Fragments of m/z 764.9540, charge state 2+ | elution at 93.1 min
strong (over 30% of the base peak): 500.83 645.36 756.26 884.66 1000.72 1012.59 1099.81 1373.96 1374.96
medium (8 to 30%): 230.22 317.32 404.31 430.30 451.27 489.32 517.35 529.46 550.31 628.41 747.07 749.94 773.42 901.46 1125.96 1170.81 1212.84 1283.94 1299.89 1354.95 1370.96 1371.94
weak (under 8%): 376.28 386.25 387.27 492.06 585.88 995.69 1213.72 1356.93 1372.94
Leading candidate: (+229.16)-SSLQQQVVALAR (99%)
Molecular formula: C63[13C]4H118N19[15N]O20; Error: -0.1 ppm; Matched intensity: 68%; Backbone bonds with an ion: 11 of 11; Organism: Paratrimastix pyriformis; Neutral mass: 1527.893 Da; Residues whose order the peaks leave open: none
Ion assignments: 756.26 = precursor-H2O++ | 1000.72 = b7 | 645.36 = b4 | 1099.81 = b8 | 1012.59 = y9 | 884.66 = y8 | 1212.84 = y11 | 901.46 = b6 | 1170.81 = b9 | 517.35 = b3 | 1125.96 = y10 | 404.31 = b2 | 529.46 = y5 | 1283.94 = b10 | 1354.95 = b11 | 628.41 = y6 or b4-NH3 | 317.32 = b1 | 430.30 = y4 | 773.42 = b5 | 489.32 = a3 | 387.27 = b2-NH3 | 376.28 = a2 | 995.69 = y9-NH3 | 386.25 = b2-H2O | 1213.72 = y11 iso1

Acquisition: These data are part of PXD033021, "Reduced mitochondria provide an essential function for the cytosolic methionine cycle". This one is from Paratrimastix pyriformis. Recorded for this sample: material: cells; tmt channels: differential centrifugation subcellular fractions (LOPIT). Protease: trypsin. Instrument = Orbitrap Fusion; fragmentation = CID. Low-resolution MS/MS; allow 0.5 m/z on fragment masses.